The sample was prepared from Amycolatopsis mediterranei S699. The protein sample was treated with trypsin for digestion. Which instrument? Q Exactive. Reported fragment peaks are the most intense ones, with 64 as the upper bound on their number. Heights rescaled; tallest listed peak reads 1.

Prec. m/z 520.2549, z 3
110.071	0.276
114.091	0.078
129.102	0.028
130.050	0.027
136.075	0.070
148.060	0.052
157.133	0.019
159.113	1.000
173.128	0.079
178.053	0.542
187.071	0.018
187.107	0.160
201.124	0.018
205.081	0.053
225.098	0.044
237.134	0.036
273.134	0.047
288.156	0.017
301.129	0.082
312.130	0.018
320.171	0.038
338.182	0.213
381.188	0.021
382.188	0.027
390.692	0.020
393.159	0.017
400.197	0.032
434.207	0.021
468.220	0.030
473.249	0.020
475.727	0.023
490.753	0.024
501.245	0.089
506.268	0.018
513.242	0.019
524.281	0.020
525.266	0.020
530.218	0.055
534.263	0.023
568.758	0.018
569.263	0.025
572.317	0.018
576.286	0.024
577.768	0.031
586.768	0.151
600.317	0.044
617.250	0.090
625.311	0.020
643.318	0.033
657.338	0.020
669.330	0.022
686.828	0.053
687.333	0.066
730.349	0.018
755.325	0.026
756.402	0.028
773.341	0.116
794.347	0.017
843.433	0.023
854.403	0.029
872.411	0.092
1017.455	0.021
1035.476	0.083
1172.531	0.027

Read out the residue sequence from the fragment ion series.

A precursor at m/z 520.2549 with charge 3+ means a neutral mass of 1557.743 Da.

y ladder as read from the C-terminus, with water plus a proton (19.018) as the base:
y1 148.060: +129.042 = E
y2 205.081: +57.021 = G
y4 393.159: +188.078 = a gap, perhaps G + M, or S + T
y5 530.218: +137.059 = H
y6 617.250: +87.032 = S
y 773.341: +156.091 = a gap, perhaps R, or G + V
y 872.411: +99.070 = V
y 1035.476: +163.065 = Y
y 1172.531: +137.055 = H
End of the y ladder to MH+: 386.22 = a gap (residues unknown)

Series: b; read from: N-terminus; start: a proton (1.007):
b2 187.107: +186.100 = a gap, perhaps S + V
b3 288.156: +101.049 = T
b5 524.281: +236.125 = a gap, perhaps H + V
b 843.433: +319.152 = a gap, perhaps R + Y

Between the cleavages of b 288.156 and y 1172.531, by the precursor mass: 99.07 = V
Between the cleavages of b 843.433 and y 773.341, by the precursor mass: 57.02 = G
Between the cleavages of b 843.433 and y 617.250, by the precursor mass: 99.07 = V

The steps fix [gap 186.100]TVHYVGVSH[gap 188.078]GE, where a mass stands for residues that they leave open.

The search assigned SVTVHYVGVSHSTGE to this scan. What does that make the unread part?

186.100 Da is SV, whose residues add up to 186.100.
188.078 Da is ST, whose residues add up to 188.080.
The peptide's calculated mass is 1557.742 Da.

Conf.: 0.99
Peaks accounted for: a2 = 159.113 | immonium H = 110.071 | int. TVH = 338.182 | b2 = 187.107 | y11++ = 586.768 | y8 = 773.341 | y9 = 872.411 | y6 = 617.250 | int. TVHY = 501.245 | y10 = 1035.476 | int. HY = 301.129 | int. VT-CO = 173.128 | immonium Y = 136.075 | y13++ isotope = 687.333 | y5 = 530.218 | y2 = 205.081 | y13++ = 686.828 | y1 = 148.060 | int. HY-CO = 273.134 | int. SH = 225.098 | int. TVH-H2O = 320.171 | int. VH = 237.134 | int. VHY = 400.197 | y11-H2O++ = 577.768 | y9-H2O = 854.403 | y1-H2O = 130.050 | y11 = 1172.531 | y8-H2O = 755.325 | b8 = 843.433 | b6-H2O = 669.330 | y10-H2O = 1017.455 | int. GVSH = 381.188 | b5 = 524.281 | y2-H2O = 187.071 | int. VT = 201.124 | b5-H2O = 506.268 | int. SHS = 312.130 | y4 = 393.159 | b3 = 288.156